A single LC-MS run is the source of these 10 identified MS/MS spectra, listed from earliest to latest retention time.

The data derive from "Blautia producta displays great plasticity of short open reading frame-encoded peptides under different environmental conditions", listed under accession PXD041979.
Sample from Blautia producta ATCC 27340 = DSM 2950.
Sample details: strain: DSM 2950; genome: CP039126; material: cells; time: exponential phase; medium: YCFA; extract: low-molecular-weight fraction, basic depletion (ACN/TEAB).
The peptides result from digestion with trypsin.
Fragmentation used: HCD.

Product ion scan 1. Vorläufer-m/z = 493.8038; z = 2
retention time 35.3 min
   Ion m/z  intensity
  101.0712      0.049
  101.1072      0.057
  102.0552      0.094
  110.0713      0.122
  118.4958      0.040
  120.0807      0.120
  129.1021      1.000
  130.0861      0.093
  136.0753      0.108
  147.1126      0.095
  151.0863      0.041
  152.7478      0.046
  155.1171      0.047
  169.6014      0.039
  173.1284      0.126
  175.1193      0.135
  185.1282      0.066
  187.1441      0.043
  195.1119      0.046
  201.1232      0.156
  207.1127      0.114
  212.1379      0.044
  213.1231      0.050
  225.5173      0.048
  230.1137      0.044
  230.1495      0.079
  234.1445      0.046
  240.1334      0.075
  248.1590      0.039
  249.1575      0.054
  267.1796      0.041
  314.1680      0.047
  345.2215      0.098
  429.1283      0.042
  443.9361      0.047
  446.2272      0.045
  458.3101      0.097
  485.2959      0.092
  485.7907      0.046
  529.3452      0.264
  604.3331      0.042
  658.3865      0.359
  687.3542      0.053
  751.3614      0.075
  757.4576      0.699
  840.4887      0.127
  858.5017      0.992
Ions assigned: y1 +R at 175.1193; y3 +GL at 345.2215; y4 +L at 458.3101; y5 +A at 529.3452; y6 +E at 658.3865; y7 +V at 757.4576; y8 +T at 858.5017; b2 +KT at 230.1495; y8-H2O at 840.4887; b2-H2O at 212.1379; b2-NH3 at 213.1231; a1 at 101.1072; p-NH3^2 at 485.2959; TV-CO internal at 173.1284; AL internal at 185.1282; TV internal at 201.1232; EAL internal at 314.1680; imm. E at 102.0552
Match: KTVEALGLR - secure, 99%
Elemental formula: C43H79N13O13
Calculated monoisotopic mass: 985.5920 Da
Precursor error: +1.0 ppm
Cleavages seen: 7 of 8

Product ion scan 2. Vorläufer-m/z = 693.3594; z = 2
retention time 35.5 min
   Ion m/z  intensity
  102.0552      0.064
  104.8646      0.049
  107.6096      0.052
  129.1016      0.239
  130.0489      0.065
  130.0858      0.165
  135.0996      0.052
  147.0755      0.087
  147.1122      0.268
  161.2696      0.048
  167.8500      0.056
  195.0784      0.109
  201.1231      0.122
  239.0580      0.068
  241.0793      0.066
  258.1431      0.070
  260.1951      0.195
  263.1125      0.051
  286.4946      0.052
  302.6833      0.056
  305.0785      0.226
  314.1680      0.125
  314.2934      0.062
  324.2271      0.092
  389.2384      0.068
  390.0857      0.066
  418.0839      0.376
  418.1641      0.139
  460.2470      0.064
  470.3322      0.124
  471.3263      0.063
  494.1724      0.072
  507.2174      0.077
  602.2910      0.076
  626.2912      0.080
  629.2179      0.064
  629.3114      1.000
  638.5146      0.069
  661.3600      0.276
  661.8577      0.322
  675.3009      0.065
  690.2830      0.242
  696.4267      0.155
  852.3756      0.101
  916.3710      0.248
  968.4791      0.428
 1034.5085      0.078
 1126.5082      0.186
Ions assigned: y1 +K at 147.1122; y2 +L at 260.1951; y4 +PI at 470.3322; y6 +PE at 696.4267; b6 at 690.2830; b8 +PE at 916.3710; b9^2 +P at 507.2174; b10 +I at 1126.5082; y1-H2O at 129.1016; y1-NH3 at 130.0858; b8-CH4SO at 852.3756; PIL internal at 324.2271; imm. E at 102.0552
Match: AM[Oxidation]AERDPEPILK - probable, 90%
Elemental formula: C59H100N16O20S
Calculated monoisotopic mass: 1384.7021 Da
Precursor error: +1.6 ppm
Cleavages seen: 5 of 11

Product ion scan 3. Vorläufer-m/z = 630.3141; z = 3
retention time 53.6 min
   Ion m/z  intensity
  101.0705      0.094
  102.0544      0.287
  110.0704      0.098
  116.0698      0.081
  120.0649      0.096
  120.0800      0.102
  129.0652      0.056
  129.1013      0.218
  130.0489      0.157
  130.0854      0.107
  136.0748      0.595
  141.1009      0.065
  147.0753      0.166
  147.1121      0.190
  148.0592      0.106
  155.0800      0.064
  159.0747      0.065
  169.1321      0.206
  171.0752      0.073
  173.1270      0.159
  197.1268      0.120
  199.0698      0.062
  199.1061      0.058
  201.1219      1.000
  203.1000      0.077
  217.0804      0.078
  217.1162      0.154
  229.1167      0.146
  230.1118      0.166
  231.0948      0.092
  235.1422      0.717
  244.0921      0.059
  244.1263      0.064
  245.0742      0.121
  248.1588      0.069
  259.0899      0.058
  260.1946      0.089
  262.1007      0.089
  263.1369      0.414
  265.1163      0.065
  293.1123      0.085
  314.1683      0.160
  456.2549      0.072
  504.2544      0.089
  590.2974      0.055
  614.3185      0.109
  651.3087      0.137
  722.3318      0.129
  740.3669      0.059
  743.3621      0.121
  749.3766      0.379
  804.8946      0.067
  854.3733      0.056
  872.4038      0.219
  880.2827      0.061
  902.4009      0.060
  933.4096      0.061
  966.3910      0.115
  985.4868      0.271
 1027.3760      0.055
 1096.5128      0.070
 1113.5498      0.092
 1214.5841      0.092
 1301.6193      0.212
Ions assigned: y1 +K at 147.1121; y2 +T at 248.1588; y4 +HA at 456.2549; y6 +SA at 614.3185; y7 +E at 743.3621; y8 +E at 872.4038; y9 +L at 985.4868; y10 +Q at 1113.5498; y11 +T at 1214.5841; y12 +S at 1301.6193; y12^2 at 651.3087; y14^2 +PV at 749.3766; b2 +VY at 263.1369; y1-H2O at 129.1013; y1-NH3 at 130.0854; y2-NH3^2 at 116.0698; y10-NH3 at 1096.5128; y14-H2O^2 at 740.3669; y15-H2O^2 at 804.8946; a2 at 235.1422; SA internal at 159.0747; PV-CO internal at 169.1321; PV internal at 197.1268; ES-H2O internal at 199.0698; ES internal at 217.0804; TQ internal at 230.1118; EE-CO internal at 231.0948; EE internal at 259.0899; YE-CO internal at 265.1163; YE internal at 293.1123; imm. Q at 101.0705; imm. E at 102.0544; imm. H at 110.0704; imm. Y at 136.0748
Match: VYEPVSTQLEESAHATK - secure, 99%
Elemental formula: C82H129N21O30
Calculated monoisotopic mass: 1887.9214 Da
Precursor error: -0.5 ppm
Cleavages seen: 12 of 16

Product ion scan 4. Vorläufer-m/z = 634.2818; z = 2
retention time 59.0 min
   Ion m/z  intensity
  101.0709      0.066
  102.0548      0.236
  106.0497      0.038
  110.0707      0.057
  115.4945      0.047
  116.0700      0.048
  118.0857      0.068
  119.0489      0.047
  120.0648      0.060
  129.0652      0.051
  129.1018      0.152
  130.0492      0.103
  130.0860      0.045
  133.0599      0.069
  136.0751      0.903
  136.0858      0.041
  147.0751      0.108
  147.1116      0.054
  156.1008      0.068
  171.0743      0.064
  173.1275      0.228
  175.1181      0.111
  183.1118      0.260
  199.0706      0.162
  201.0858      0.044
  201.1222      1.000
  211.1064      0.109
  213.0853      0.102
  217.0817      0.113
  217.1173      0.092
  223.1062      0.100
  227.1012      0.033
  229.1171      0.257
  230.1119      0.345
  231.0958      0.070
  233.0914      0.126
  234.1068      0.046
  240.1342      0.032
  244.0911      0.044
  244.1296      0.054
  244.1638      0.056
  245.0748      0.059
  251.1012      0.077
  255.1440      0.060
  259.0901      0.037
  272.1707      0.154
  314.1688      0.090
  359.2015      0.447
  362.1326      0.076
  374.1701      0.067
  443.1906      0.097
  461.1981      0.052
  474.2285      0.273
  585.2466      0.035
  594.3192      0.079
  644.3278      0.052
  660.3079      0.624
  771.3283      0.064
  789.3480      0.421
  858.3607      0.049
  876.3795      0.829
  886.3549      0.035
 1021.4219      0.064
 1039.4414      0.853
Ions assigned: y1 +R at 175.1181; y2 +P at 272.1707; y3 +S at 359.2015; y4 +D at 474.2285; y5 +W at 660.3079; y6 +E at 789.3480; y7 +S at 876.3795; y8 +Y at 1039.4414; b2 +EV at 229.1171; y2-NH3 at 255.1440; b2-H2O at 211.1064; b3-H2O at 374.1701; b4-H2O at 461.1981; a1 at 102.0548; a2 at 201.1222; SE-H2O internal at 199.0706; SE internal at 217.0817; YS-CO internal at 223.1062; YS-H2O internal at 233.0914; YS internal at 251.1012; imm. Y at 136.0751
Match: EVYSEWDSPR - secure, 99%
Elemental formula: C56H78N14O20
Calculated monoisotopic mass: 1266.5517 Da
Precursor error: -2.1 ppm
Cleavages seen: 8 of 9

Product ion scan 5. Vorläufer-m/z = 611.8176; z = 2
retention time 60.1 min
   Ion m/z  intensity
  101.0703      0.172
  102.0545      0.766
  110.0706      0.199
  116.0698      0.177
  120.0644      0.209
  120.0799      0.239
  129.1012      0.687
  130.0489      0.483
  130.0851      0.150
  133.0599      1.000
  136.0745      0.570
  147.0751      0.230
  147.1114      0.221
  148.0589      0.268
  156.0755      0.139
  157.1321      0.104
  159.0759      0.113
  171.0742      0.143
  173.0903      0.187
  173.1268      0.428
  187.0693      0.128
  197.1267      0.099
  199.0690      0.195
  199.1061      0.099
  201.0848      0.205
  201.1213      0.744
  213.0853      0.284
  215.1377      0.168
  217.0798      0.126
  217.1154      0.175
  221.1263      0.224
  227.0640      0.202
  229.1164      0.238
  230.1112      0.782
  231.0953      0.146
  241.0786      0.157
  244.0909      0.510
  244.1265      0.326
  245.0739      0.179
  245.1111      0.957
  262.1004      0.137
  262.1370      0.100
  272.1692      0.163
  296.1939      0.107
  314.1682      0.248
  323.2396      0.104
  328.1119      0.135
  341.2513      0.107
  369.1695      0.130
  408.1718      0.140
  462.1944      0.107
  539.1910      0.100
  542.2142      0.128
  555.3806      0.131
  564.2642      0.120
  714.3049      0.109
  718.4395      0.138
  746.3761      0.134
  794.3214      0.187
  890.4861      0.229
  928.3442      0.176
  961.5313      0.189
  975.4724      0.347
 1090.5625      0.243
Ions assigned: y1 +N at 133.0599; y2 +E at 262.1004; b3 +KLV at 341.2513; b5 +TL at 555.3806; b6 +Y at 718.4395; b8 +GD at 890.4861; b9 +A at 961.5313; b10 +E at 1090.5625; y2-H2O at 244.0909; y2-NH3 at 245.0739; b3-H2O at 323.2396; imm. E at 102.0545; imm. Y at 136.0745
Match: KLVTLYGDAEN - secure, 99%
Elemental formula: C54H87N13O19
Calculated monoisotopic mass: 1221.6241 Da
Precursor error: -2.8 ppm
Cleavages seen: 6 of 10

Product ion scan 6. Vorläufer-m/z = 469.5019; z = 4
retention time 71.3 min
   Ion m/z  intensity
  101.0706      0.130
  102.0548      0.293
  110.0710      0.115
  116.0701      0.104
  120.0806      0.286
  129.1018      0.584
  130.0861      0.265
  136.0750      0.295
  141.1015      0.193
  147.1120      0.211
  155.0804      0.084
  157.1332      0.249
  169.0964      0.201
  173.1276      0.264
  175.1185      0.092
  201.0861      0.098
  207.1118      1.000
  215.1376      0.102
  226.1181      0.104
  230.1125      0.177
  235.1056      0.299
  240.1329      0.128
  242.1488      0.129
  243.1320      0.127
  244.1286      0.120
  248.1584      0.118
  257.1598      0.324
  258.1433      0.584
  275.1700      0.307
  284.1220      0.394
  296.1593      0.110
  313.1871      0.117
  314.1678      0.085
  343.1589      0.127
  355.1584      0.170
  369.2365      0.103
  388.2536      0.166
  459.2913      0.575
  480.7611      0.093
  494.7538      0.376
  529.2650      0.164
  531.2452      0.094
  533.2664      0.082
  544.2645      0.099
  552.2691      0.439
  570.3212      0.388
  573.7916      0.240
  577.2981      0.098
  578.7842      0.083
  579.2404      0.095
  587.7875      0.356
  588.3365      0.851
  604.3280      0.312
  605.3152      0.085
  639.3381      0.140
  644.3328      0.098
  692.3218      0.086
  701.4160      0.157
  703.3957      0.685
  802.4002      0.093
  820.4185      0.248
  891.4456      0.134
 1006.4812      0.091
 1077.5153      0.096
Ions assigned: y1 +K at 147.1120; y2 +Q at 275.1700; y3 +I at 388.2536; y4 +A at 459.2913; y5 +E at 588.3365; y6 +L at 701.4160; b2 +KD at 244.1286; b5 +GYD at 579.2404; b7 +KL at 820.4185; b9^2 +PA at 494.7538; b10^2 +D at 552.2691; b11^2 +A at 587.7875; b12^2 +L at 644.3328; y1-H2O at 129.1018; y1-NH3 at 130.0861; y2-H2O at 257.1598; y2-NH3 at 258.1433; y5-H2O at 570.3212; b2-H2O at 226.1181; b3-NH3 at 284.1220; b7-H2O at 802.4002; b11-H2O^2 at 578.7842; PA-CO internal at 141.1015; PA internal at 169.0964; EA internal at 201.0861; LE-CO internal at 215.1376; IQ internal at 242.1488; LE internal at 243.1320; ALE-H2O internal at 296.1593; AIQ internal at 313.1871; ALE internal at 314.1678; PADA internal at 355.1584; imm. Q at 101.0706; imm. E at 102.0548; imm. Y at 136.0750
Match: KDGYDKLPADALEAIQK - secure, 99%
Elemental formula: C83H135N21O28
Calculated monoisotopic mass: 1873.9785 Da
Precursor error: -0.0 ppm
Cleavages seen: 11 of 16

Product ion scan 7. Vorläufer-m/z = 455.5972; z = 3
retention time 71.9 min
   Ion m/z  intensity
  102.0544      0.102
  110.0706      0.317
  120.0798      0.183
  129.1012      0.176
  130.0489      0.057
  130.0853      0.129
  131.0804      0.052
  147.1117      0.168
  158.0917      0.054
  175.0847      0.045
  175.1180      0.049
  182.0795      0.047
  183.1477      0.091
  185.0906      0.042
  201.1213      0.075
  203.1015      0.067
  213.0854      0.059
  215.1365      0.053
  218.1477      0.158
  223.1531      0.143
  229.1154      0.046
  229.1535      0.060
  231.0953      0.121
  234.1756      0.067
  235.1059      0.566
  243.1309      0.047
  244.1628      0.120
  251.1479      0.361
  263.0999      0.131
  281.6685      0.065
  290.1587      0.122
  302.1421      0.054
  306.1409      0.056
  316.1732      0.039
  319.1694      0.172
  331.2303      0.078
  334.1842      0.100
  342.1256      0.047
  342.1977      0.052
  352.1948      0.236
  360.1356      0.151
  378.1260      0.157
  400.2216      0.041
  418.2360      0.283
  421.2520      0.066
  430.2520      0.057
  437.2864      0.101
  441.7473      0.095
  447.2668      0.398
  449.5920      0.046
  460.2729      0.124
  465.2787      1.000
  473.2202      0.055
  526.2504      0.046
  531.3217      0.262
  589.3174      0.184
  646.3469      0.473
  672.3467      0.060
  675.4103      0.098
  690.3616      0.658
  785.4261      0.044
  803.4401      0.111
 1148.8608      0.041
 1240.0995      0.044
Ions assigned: y1 +K at 147.1117; y2 +A at 218.1477; y3 +L at 331.2303; y4 +E at 460.2729; y5 +E at 589.3174; y6 +T at 690.3616; y7 +L at 803.4401; b2 +HI at 251.1479; b3 +T at 352.1948; b4 +L at 465.2787; b5^2 +P at 281.6685; b6 +L at 675.4103; y1-H2O at 129.1012; y1-NH3 at 130.0853; y2-NH3 at 201.1213; y6-H2O at 672.3467; y7-H2O at 785.4261; y8-H2O^2 at 441.7473; b3-H2O at 334.1842; b4-H2O at 447.2668; a2 at 223.1531; a4 at 437.2864; p-H2O^3 at 449.5920; TE-CO internal at 203.1015; TE-H2O internal at 213.0854; IT internal at 215.1365; TE internal at 231.0953; EL internal at 243.1309; TEE-H2O internal at 342.1256; TEE internal at 360.1356; LTEE internal at 473.2202; imm. E at 102.0544; imm. H at 110.0706
Match: HITLPLTEELAK - secure, 99%
Elemental formula: C62H105N15O19
Calculated monoisotopic mass: 1363.7711 Da
Precursor error: -1.0 ppm
Cleavages seen: 10 of 11

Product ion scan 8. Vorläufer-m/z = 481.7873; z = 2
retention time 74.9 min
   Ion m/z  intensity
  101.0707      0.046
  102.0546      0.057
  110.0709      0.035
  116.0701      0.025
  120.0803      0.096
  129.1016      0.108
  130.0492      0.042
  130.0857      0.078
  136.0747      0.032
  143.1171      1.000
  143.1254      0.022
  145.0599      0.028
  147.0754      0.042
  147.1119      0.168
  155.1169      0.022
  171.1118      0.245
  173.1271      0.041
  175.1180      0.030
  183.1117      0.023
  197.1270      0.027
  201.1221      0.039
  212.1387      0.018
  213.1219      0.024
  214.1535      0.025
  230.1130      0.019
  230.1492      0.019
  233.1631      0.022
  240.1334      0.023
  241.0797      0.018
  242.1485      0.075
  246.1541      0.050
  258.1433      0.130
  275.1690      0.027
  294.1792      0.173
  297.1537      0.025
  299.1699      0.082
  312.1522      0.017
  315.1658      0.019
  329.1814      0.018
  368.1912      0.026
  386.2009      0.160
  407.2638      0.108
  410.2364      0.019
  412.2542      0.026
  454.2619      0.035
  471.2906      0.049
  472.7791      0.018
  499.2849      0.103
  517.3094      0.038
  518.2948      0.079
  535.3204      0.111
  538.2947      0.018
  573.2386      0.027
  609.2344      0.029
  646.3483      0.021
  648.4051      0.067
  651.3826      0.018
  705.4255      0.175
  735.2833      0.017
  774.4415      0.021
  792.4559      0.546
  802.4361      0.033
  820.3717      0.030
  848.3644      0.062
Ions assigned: y1 +K at 147.1119; y2 +F at 294.1792; y3 +I at 407.2638; y4 +Q at 535.3204; y5 +I at 648.4051; y6 +G at 705.4255; y7 +S at 792.4559; b2 +GL at 171.1118; b3 +S at 258.1433; b4 +G at 315.1658; y1-H2O at 129.1016; y1-NH3 at 130.0857; y4-H2O at 517.3094; y4-NH3 at 518.2948; y7-H2O at 774.4415; b3-H2O at 240.1334; b4-H2O at 297.1537; b5-H2O at 410.2364; b6-H2O at 538.2947; b7-H2O at 651.3826; a2 at 143.1171; a3 at 230.1492; p-H2O^2 at 472.7791; SG internal at 145.0599; LS-CO internal at 173.1271; LS-H2O internal at 183.1117; LS internal at 201.1221; IQ-CO internal at 214.1535; IQ internal at 242.1485; GIQ internal at 299.1699; SGIQ internal at 386.2009; GIQI internal at 412.2542; imm. Q at 101.0707; imm. F at 120.0803
Match: GLSGIQIFK - secure, 99%
Elemental formula: C45H75N11O12
Calculated monoisotopic mass: 961.5597 Da
Precursor error: +0.4 ppm
Cleavages seen: 7 of 8

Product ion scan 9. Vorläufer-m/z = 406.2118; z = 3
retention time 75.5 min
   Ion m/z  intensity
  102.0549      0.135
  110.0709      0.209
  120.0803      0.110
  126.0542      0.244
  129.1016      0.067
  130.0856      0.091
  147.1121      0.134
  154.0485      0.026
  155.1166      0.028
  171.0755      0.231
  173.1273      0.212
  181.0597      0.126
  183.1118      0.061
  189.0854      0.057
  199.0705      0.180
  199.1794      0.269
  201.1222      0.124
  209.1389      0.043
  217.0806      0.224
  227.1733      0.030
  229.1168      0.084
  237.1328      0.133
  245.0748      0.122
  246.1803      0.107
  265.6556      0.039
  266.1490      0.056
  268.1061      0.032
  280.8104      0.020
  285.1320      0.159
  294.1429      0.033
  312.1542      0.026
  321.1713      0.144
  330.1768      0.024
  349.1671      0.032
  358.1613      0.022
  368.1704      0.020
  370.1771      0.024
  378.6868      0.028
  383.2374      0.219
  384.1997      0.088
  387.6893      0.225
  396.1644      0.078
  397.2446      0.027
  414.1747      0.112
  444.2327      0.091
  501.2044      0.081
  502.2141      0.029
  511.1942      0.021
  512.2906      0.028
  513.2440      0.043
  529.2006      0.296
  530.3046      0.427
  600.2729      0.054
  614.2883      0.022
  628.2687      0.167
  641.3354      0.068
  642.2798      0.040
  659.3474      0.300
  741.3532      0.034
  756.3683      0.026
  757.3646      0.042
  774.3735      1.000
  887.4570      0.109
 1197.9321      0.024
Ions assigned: y1 +K at 147.1121; y2 +V at 246.1803; y3 +H at 383.2374; y4 +F at 530.3046; y4^2 at 265.6556; y5 +E at 659.3474; y5^2 at 330.1768; y6 +D at 774.3735; y6^2 at 387.6893; y7 +I at 887.4570; y7^2 at 444.2327; b2 +ES at 217.0806; y1-H2O at 129.1016; y1-NH3 at 130.0856; y5-H2O at 641.3354; y5-H2O^2 at 321.1713; y6-H2O at 756.3683; y6-H2O^2 at 378.6868; b2-H2O at 199.0705; b3-H2O at 312.1542; a1 at 102.0549; a2 at 189.0854; SL-CO internal at 173.1273; SL-H2O internal at 183.1118; LI-CO internal at 199.1794; SL internal at 201.1222; HV-CO internal at 209.1389; LI internal at 227.1733; ID internal at 229.1168; HV internal at 237.1328; DE internal at 245.0748; FH internal at 285.1320; IDE internal at 358.1613; FHV internal at 384.1997; EFH-H2O internal at 396.1644; EFH internal at 414.1747; EFHV internal at 513.2440; DEFH internal at 529.2006; imm. H at 110.0709; imm. F at 120.0803
Match: ESLIDEFHVK - secure, 99%
Elemental formula: C55H85N13O18
Calculated monoisotopic mass: 1215.6136 Da
Precursor error: +0.0 ppm
Cleavages seen: 8 of 9

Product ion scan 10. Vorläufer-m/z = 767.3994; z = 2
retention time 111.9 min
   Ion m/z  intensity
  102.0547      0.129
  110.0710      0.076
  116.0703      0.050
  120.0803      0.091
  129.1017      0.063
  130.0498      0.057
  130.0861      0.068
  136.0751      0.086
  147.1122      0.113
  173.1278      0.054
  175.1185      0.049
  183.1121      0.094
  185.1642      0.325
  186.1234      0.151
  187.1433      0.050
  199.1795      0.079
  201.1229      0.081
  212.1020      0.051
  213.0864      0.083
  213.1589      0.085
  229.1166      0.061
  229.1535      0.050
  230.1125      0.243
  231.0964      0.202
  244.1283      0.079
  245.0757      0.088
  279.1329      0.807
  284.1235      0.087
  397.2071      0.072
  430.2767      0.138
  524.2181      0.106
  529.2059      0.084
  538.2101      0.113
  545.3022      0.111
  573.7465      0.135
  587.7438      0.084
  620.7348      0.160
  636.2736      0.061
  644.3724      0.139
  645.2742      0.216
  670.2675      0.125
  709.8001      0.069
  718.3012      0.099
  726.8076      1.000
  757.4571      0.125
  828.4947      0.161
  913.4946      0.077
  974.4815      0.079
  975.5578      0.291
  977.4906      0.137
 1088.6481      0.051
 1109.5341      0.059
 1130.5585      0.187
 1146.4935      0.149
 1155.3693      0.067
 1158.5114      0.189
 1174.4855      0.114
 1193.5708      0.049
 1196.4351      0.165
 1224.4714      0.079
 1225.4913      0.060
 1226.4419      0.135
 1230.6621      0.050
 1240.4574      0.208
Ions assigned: y1 +R at 175.1185; y4 +GVV at 430.2767; y5 +D at 545.3022; y6 +V at 644.3724; y7 +L at 757.4571; y8 +A at 828.4947; y9 +F at 975.5578; y10 +L at 1088.6481; imm. F at 120.0803
Match: GGDDTLFALVDGVVR - probable, 90%
Elemental formula: C67H108N18O23
Calculated monoisotopic mass: 1532.7835 Da
Precursor error: +0.5 ppm
Cleavages seen: 8 of 14